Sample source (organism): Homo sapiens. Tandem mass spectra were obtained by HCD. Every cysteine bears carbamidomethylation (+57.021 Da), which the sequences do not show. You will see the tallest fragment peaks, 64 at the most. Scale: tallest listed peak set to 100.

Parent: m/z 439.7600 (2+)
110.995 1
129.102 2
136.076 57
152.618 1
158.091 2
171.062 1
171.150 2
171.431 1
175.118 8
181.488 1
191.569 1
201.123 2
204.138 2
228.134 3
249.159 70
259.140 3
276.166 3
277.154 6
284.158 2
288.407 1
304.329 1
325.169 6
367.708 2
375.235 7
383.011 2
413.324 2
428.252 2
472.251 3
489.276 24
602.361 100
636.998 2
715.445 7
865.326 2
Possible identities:
#1 YILNVTR, 99%
Formula: C40H67N11O11; Monoisotopic mass: 877.5022 Da; Error: +3.7 ppm; Share of listed intensity explained: 90%
Peak identities: y5 = 602.361; a2 = 249.159; imm(Y) = 136.076; y4 = 489.276; y1 = 175.118; y3 = 375.235; y6 = 715.445; b2 = 277.154; y4-NH3 = 472.251; internal LN = 228.134; b2-H2O = 259.140; y2 = 276.166; internal LNVT = 428.252; y1-NH3 = 158.091; internal VT = 201.123